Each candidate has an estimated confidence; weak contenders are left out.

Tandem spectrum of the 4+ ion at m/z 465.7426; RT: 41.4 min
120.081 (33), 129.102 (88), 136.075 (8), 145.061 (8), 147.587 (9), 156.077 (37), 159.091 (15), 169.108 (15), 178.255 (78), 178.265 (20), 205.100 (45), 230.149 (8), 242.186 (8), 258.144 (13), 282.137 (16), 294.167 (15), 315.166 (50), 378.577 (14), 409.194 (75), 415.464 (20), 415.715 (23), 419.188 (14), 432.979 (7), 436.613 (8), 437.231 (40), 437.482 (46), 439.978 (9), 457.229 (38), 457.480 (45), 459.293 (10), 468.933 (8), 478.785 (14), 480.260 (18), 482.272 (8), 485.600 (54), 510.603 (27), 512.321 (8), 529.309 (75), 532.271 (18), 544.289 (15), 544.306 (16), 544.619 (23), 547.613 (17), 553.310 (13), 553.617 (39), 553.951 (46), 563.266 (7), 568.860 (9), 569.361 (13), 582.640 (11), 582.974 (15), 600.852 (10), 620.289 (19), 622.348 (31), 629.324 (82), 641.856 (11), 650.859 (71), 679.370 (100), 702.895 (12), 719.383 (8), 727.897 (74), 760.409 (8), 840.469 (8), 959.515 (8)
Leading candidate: NPEDGFIKTTKPLDRE - confident
Mods: none
Molecular formula: C81H130N22O28
Calculated monoisotopic mass: 1858.9425 Da
Matched intensity: 23%
Backbone bonds with an ion: 9 of 15
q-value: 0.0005
Protein: Cadherin-11 (CDH11, P55287)
Location: 434-449
Organism: Homo sapiens
Stretches of unproven order: P2-E3, G5-F6, T9-K11, D14-E16
What each peak is: 120.08: imm F, 315.17: y5++, 419.19: y3, 437.23: y15++++, 437.48: y15++++ 13C, 468.93: y12+++, 480.26: y8++, 532.27: y4, 544.31: y9++, 582.64: y15+++, 582.97: y15+++ 13C, 600.85: y10++, 629.32: y5, 702.90: y12++, 760.41: y13++, 959.52: y8

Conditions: Sample source (organism): Homo sapiens. No protease digestion was performed before the peptides were measured. The measurements used Orbitrap Fusion Lumos as the mass spectrometer and HCD for fragmentation.